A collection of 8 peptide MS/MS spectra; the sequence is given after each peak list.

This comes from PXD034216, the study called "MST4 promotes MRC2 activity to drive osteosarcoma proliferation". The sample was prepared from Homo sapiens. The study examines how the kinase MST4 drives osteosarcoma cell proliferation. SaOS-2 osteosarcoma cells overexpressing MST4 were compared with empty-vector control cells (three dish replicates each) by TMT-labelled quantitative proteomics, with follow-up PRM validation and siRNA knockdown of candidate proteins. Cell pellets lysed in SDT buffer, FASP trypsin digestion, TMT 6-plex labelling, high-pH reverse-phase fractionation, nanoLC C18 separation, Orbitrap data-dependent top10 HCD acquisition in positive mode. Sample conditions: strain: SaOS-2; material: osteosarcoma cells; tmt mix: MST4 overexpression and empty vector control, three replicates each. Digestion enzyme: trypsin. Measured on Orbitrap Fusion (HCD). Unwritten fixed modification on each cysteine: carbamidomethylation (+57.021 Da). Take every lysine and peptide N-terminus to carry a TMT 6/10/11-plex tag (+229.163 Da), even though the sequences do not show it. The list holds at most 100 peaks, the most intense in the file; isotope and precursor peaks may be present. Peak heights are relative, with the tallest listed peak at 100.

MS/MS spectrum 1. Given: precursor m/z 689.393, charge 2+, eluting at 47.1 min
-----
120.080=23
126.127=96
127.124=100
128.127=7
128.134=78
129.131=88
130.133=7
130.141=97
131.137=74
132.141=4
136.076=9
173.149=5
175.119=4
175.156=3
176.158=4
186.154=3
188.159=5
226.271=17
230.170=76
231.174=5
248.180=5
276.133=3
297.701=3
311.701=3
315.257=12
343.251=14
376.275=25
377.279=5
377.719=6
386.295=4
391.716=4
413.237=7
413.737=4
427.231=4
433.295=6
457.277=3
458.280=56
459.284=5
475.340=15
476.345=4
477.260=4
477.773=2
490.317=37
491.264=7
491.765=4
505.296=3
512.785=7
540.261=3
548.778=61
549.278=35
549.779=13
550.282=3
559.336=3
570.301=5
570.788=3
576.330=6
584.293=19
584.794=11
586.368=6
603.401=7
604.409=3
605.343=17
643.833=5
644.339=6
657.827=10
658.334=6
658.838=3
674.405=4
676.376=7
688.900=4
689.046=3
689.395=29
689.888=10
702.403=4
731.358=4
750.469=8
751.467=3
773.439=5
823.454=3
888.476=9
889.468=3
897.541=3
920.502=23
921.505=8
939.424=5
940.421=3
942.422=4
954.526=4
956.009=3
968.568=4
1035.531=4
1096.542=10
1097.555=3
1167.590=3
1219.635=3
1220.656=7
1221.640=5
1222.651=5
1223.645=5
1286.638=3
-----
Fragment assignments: Imm-F (120.080) | tag reporter (126.127) | tag reporter (127.124) | tag reporter (128.127) | tag reporter (128.134) | tag reporter (129.131) | tag reporter (130.133) | tag reporter (130.141) | tag reporter (131.137) | tag reporter 13C (132.141) | intact tag (230.170) | intact tag 13C (231.174) | a1 (315.257) | b1 (343.251) | y1 (376.275) | y1 13C (377.279) | y2 (433.295) | b2 (458.280) | b2 13C (459.284) | y3 (490.317) | y4 (605.343) | a4 (674.405) | y5 (676.376) | p(2+) (689.395) | b4 (702.403) | b5 (773.439) | y6 (823.454) | b6 (888.476) | y7 (920.502) | y7 13C (921.505) | y8 (1035.531)
Proposed sequence: LDPFADGGK
Est. probability: 0.99
Cleavages seen: 8 of 8
Protein's organism: Homo sapiens
Precursor neutral mass: 1376.771 Da

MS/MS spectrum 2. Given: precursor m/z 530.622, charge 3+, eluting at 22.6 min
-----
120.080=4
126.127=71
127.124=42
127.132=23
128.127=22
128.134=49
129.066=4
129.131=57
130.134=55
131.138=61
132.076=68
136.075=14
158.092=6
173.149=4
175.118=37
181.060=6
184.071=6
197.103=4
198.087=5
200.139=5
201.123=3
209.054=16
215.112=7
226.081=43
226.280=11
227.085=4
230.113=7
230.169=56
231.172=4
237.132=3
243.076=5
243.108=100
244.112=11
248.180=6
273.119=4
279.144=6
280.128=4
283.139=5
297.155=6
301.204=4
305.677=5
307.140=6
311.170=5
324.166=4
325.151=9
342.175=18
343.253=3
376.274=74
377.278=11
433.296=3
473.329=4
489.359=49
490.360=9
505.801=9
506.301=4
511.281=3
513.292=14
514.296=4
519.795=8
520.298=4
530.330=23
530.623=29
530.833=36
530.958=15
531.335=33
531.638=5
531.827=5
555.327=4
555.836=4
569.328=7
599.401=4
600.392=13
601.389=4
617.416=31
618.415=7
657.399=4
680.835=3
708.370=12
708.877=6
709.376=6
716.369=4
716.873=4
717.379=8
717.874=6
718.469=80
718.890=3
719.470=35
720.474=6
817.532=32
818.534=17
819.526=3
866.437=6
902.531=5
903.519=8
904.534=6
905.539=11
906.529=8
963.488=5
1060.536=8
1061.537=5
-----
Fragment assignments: tag reporter (126.127) | tag reporter (127.124) | tag reporter (127.132) | tag reporter (128.127) | tag reporter (128.134) | tag reporter (129.131) | tag reporter (130.134) | tag reporter (131.138) | Imm-Y (136.075) | y1-NH3 (158.092) | y1 (175.118) | intact tag (230.169) | intact tag 13C (231.172) | y2-NH3 (273.119) | b4-NH3(2+) (305.677) | b9-NH3(2+) (511.281) | b3-NH3 (513.292) | b3-NH3 13C (514.296) | b9(2+) (519.795) | b9(2+) 13C (520.298) | p(3+) (530.623) | p(3+) 13C (530.958) | b10(2+) (569.328) | y6 (708.370) | y6 13C (709.376) | y8 (866.437) | y9 (963.488) | y10 (1060.536) | y10 13C (1061.537)
Proposed sequence: SGRPPGTGVVYDR
Est. probability: 0.90
Cleavages seen: 7 of 12
Protein's organism: Homo sapiens
Precursor neutral mass: 1588.844 Da

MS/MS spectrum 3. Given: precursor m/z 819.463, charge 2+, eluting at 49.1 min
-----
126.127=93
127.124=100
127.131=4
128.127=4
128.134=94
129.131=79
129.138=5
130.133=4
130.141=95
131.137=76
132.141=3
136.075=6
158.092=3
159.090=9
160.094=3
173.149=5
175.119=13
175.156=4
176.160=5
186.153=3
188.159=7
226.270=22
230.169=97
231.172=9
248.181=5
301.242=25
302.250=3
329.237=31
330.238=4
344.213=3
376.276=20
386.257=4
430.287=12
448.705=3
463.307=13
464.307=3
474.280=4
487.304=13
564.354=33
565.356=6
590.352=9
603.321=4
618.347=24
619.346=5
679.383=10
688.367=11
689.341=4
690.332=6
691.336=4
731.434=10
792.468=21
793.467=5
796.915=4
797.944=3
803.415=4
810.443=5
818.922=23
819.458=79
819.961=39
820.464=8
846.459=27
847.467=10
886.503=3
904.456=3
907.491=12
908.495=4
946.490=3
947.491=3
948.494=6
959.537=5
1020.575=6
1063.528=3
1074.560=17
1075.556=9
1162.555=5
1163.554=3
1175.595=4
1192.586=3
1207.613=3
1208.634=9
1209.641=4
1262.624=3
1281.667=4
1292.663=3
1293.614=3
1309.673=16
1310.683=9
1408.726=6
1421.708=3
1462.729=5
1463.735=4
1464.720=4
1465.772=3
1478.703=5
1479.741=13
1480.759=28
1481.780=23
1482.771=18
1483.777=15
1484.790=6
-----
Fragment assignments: tag reporter (126.127) | tag reporter (127.124) | tag reporter (127.131) | tag reporter (128.127) | tag reporter (128.134) | tag reporter (129.131) | tag reporter (129.138) | tag reporter (130.133) | tag reporter (130.141) | tag reporter (131.137) | tag reporter 13C (132.141) | intact tag (230.169) | intact tag 13C (231.172) | a1 (301.242) | b1 (329.237) | b1 13C (330.238) | y1 (376.276) | b2 (430.287) | y2 (463.307) | y2 13C (464.307) | b3 (487.304) | y3 (564.354) | y3 13C (565.356) | a4 (590.352) | b4 (618.347) | b4 13C (619.346) | y4 (679.383) | b5 (731.434) | y5 (792.468) | y5 13C (793.467) | p-H2O(2+) (810.443) | p(2+) (819.458) | p(2+) 13C (819.961) | p(2+) 13C2 (820.464) | b6 (846.459) | b6 13C (847.467) | y6 (907.491) | y6 13C (908.495) | b7 (959.537) | y7 (1020.575) | b8 (1074.560) | b8 13C (1075.556) | b9 (1175.595) | y9 (1208.634) | y9 13C (1209.641) | b10 (1262.624) | y10-NH3 (1292.663) | y10 (1309.673) | y10 13C (1310.683)
Proposed sequence: VTGMIDLDTSK
Est. probability: 0.99
Cleavages seen: 10 of 10
Protein's organism: Homo sapiens
Precursor neutral mass: 1636.911 Da

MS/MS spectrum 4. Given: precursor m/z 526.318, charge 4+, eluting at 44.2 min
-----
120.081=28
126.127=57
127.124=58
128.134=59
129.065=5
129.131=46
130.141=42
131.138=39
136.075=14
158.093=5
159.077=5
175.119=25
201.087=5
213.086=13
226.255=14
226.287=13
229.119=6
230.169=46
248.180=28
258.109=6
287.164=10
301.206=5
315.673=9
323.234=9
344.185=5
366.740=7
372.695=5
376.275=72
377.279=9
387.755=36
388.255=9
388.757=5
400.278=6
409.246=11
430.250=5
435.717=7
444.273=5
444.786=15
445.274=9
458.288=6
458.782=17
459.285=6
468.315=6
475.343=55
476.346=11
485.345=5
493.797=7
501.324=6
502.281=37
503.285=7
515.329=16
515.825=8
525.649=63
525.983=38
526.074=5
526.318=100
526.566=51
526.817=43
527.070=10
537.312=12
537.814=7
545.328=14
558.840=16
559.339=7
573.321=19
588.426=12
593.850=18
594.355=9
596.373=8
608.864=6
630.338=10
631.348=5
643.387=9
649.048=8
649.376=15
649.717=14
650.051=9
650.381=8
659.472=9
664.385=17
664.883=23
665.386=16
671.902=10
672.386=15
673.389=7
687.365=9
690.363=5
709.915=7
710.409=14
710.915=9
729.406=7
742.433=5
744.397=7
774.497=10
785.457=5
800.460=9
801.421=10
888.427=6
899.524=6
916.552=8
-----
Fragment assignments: Imm-F (120.081) | tag reporter (126.127) | tag reporter (127.124) | tag reporter (128.134) | tag reporter (129.131) | tag reporter (130.141) | tag reporter (131.138) | y1-NH3 (158.093) | y1 (175.119) | intact tag (230.169) | y3(2+) (323.234) | y4(2+) (387.755) | y4(2+) 13C (388.255) | y4(2+) 13C2 (388.757) | b5(2+) (409.246) | y5(2+) (445.274) | b6(2+) (458.782) | b6(2+) 13C (459.285) | b2-NH3 (468.315) | b2 (485.345) | y6(2+) (493.797) | b7(2+) (515.329) | p(4+) (526.318) | p(4+) 13C (526.566) | p(4+) 13C2 (526.817) | p(4+) 13C3 (527.070) | y7(2+) (537.312) | y7(2+) 13C (537.814) | b8(2+) (558.840) | b8(2+) 13C (559.339) | y8(2+) (593.850) | y8(2+) 13C (594.355) | b3-NH3 (596.373) | y9(2+) (643.387) | b10(2+) (664.883) | b10(2+) 13C (665.386) | y10(2+) (671.902) | b11(2+) (729.406) | y4 (774.497) | b5-NH3 (800.460) | b6-NH3 (899.524) | b6 (916.552)
Proposed sequence: RVQFGVLSPDELKR
Est. probability: 0.99
Cleavages seen: 10 of 13
Protein's organism: Homo sapiens
Precursor neutral mass: 2101.243 Da

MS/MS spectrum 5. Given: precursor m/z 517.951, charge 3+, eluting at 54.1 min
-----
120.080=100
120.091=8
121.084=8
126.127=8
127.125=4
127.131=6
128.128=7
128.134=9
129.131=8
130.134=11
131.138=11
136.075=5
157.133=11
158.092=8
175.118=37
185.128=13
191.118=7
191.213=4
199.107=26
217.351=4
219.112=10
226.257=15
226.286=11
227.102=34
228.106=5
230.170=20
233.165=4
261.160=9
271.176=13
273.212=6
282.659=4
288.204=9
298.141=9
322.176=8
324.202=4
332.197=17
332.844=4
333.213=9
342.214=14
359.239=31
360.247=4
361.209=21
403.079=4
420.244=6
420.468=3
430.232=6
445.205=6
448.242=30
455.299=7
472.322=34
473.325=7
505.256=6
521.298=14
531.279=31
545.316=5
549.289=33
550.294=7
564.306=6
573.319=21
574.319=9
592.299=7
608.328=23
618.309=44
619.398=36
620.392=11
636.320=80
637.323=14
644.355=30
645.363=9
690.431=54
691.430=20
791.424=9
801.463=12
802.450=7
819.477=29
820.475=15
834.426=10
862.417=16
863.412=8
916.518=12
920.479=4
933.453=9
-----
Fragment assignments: Imm-F (120.080) | Imm-F 13C (121.084) | tag reporter (126.127) | tag reporter (127.125) | tag reporter (127.131) | tag reporter (128.128) | tag reporter (128.134) | tag reporter (129.131) | tag reporter (130.134) | tag reporter (131.138) | int. LA-CO (157.133) | y1-NH3 (158.092) | y1 (175.118) | int. LA (185.128) | int. AF-CO (191.118) | int. PE-CO (199.107) | int. AF (219.112) | int. PE (227.102) | int. PE 13C (228.106) | intact tag (230.170) | int. FL-CO (233.165) | int. FL (261.160) | y2-NH3 (271.176) | y2 (288.204) | int. PEA (298.141) | int. AFL (332.197) | a1 (333.213) | y3-NH3 (342.214) | y3 (359.239) | b1 (361.209) | a2 (420.244) | b2-H2O (430.232) | int. PEAF (445.205) | b2 (448.242) | y4-NH3 (455.299) | y4 (472.322) | y4 13C (473.325) | a3 (521.298) | b3-H2O (531.279) | b3 (549.289) | b3 13C (550.294) | a4 (608.328) | b4-H2O (618.309) | y5 (619.398) | b4 (636.320) | b4 13C (637.323) | y6 (690.431) | y6 13C (691.430) | y7-H2O (801.463) | y7-NH3 (802.450) | y7 (819.477) | y7 13C (820.475) | a6 (834.426) | b6 (862.417) | b6 13C (863.412) | y8 (916.518) | b7 (933.453)
Proposed sequence: MSTSPEAFLALR
Est. probability: 0.99
Cleavages seen: 11 of 11
Protein's organism: Homo sapiens
Precursor neutral mass: 1550.831 Da

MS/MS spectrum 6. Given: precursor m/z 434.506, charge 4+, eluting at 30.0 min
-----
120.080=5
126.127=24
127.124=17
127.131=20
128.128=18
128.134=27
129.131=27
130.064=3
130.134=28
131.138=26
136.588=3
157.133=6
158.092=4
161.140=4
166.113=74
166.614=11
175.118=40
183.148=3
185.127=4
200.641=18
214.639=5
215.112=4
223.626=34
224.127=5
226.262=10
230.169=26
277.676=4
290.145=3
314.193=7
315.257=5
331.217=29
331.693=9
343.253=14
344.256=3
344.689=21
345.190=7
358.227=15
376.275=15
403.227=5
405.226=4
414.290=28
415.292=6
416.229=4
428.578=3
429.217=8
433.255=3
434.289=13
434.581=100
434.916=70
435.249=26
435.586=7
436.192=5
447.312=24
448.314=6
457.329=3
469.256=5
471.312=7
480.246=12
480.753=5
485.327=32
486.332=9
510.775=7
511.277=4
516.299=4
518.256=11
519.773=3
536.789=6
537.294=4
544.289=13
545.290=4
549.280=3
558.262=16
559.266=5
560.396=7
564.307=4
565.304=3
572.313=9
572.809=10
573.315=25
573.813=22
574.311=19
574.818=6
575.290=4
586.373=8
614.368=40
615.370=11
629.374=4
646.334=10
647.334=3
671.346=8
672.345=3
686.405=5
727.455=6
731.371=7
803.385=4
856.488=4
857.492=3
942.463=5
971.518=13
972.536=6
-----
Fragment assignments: Imm-F (120.080) | tag reporter (126.127) | tag reporter (127.124) | tag reporter (127.131) | tag reporter (128.128) | tag reporter (128.134) | tag reporter (129.131) | tag reporter (130.134) | tag reporter (131.138) | intact tag (230.169) | b1 (331.217) | b4(2+) (331.693) | y1 (376.275) | b5(2+) (405.226) | y2 (447.312) | y2 13C (448.314) | b6(2+) (469.256) | b7-H2O(2+) (510.775) | b7-H2O(2+) 13C (511.277) | b7(2+) (519.773) | y3 (560.396)
Proposed sequence: TPPHFQTHLAK
Est. probability: 0.90
Cleavages seen: 8 of 10
Protein's organism: Homo sapiens
Precursor neutral mass: 1733.995 Da

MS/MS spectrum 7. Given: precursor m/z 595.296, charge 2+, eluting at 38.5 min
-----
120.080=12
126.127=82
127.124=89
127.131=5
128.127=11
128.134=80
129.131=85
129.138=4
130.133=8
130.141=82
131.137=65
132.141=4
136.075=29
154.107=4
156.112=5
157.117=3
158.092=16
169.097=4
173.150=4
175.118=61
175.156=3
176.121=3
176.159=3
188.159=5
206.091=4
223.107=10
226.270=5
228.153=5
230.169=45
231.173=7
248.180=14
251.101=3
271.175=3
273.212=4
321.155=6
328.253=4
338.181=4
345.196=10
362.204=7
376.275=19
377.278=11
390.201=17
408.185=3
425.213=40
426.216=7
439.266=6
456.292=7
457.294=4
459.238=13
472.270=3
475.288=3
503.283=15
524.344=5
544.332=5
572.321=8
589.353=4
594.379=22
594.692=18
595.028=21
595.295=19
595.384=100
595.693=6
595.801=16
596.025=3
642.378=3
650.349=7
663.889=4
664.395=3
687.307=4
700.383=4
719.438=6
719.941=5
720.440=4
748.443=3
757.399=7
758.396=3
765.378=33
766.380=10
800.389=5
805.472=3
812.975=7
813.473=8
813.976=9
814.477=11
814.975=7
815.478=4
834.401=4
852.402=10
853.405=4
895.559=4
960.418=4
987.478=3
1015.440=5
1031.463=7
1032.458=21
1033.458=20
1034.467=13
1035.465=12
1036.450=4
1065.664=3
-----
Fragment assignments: Imm-F (120.080) | tag reporter (126.127) | tag reporter (127.124) | tag reporter (127.131) | tag reporter (128.127) | tag reporter (128.134) | tag reporter (129.131) | tag reporter (129.138) | tag reporter (130.133) | tag reporter (130.141) | tag reporter (131.137) | tag reporter 13C (132.141) | Imm-Y (136.075) | y1-NH3 (158.092) | y1 (175.118) | y1 13C (176.121) | int. SY-CO (223.107) | intact tag (230.169) | intact tag 13C (231.173) | int. SY (251.101) | y2-NH3 (321.155) | y2 (338.181) | a1 (362.204) | b1 (390.201) | y3-NH3 (408.185) | y3 (425.213) | y3 13C (426.216) | a2 (475.288) | b2 (503.283) | p(2+) (595.295) | p(2+) 13C (595.801) | b3 (650.349) | y5 (687.307) | b4 (765.378) | b4 13C (766.380) | y6 (800.389) | b5-H2O (834.401) | b5 (852.402) | b5 13C (853.405)
Proposed sequence: CLFDSYR
Est. probability: 0.99
Cleavages seen: 6 of 6
Protein's organism: Homo sapiens
Precursor neutral mass: 1188.577 Da

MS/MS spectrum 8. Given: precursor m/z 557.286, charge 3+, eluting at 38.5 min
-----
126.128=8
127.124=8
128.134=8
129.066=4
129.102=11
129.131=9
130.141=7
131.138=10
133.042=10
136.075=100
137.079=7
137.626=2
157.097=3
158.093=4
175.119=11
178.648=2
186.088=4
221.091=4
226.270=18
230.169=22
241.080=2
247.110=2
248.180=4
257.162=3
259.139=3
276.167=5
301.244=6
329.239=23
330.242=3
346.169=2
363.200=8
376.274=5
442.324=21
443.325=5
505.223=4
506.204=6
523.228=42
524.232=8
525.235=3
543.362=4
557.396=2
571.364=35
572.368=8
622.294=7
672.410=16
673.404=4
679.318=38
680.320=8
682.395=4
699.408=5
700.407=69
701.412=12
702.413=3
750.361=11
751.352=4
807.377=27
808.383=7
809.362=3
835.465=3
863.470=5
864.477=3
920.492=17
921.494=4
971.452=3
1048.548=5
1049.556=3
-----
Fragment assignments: tag reporter (126.128) | tag reporter (127.124) | tag reporter (128.134) | int. GA (129.066) | int. GV-CO (129.102) | tag reporter (129.131) | tag reporter (130.141) | tag reporter (131.138) | Imm-C(cam) (133.042) | Imm-Y (136.075) | Imm-Y 13C (137.079) | int. GV (157.097) | y1-NH3 (158.093) | y1 (175.119) | int. GAG (186.088) | int. YG (221.091) | intact tag (230.169) | y2-NH3 (259.139) | y2 (276.167) | a1 (301.244) | b1 (329.239) | b1 13C (330.242) | y3-NH3 (346.169) | y3 (363.200) | b2 (442.324) | b2 13C (443.325) | y4-H2O (505.223) | y4-NH3 (506.204) | y4 (523.228) | y4 13C (524.232) | y4 13C2 (525.235) | b3 (571.364) | b3 13C (572.368) | y5 (622.294) | a4 (672.410) | y6 (679.318) | y6 13C (680.320) | b4-H2O (682.395) | b4 (700.407) | b4 13C (701.412) | b4 13C2 (702.413) | y7 (750.361) | y8 (807.377) | y8 13C (808.383) | b5 (863.470) | b5 13C (864.477) | b6 (920.492) | b6 13C (921.494) | b8 (1048.548) | b8 13C (1049.556)
Proposed sequence: VLEEYGAGVCSTR
Est. probability: 0.99
Cleavages seen: 12 of 12
Protein's organism: Homo sapiens
Precursor neutral mass: 1668.836 Da